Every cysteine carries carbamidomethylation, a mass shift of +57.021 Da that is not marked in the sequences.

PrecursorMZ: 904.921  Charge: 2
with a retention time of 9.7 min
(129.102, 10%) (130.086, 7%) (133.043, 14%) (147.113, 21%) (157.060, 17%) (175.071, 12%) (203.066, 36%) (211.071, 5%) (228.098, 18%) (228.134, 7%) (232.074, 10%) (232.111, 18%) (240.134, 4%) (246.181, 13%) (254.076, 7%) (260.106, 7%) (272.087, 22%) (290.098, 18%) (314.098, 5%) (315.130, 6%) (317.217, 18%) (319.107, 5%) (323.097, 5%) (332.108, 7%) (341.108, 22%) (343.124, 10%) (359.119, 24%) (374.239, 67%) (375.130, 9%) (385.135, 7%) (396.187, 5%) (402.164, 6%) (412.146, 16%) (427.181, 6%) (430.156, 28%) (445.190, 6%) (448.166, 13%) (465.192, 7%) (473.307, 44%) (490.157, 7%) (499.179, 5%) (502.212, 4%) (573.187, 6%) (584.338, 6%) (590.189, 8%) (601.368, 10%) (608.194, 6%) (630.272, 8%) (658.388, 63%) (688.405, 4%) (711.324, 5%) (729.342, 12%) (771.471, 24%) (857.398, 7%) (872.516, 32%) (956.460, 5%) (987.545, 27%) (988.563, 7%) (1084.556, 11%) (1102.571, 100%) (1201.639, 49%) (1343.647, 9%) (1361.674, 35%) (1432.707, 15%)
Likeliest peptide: SDSSACVDDTLGQVGAVK 99%
Modifications: only the fixed ones; Molecular formula: C72H121N21O31S; Backbone bonds with an ion: 16 of 17; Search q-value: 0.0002; Precursor neutral mass: 1807.827 Da; Order taken from the database: S1-D2
Matched peaks: 129.10 is y1-H2O, 130.09 is y1-NH3, 133.04 is imm(C(cam)), 147.11 is y1, 175.07 is a2, 203.07 is b2, 228.13 is internal QV, 232.07 is internal AC, 232.11 is internal CV-CO, 246.18 is y2, 260.11 is internal CV, 272.09 is b3-H2O, 290.10 is b3, 314.10 is internal DDT-H2O, 317.22 is y3, 319.11 is internal SAC, 332.11 is internal DDT, 359.12 is b4-H2O, 374.24 is y4, 375.13 is internal CVD, 430.16 is b5-H2O, 445.19 is internal DDTL, 448.17 is b5, 473.31 is y5, 490.16 is internal CVDD, 584.34 is y6-NH3, 590.19 is b6-H2O, 601.37 is y6, 608.19 is b6, 658.39 is y7, 771.47 is y8, 872.52 is y9, 987.55 is y10, 1084.56 is y11-H2O, 1102.57 is y11, 1201.64 is y12, 1361.67 is y13, 1432.71 is y14

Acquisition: Conditions of this sample: material: cells. Enzyme used for proteolysis: trypsin. Mass spectrometer: Orbitrap Fusion Lumos.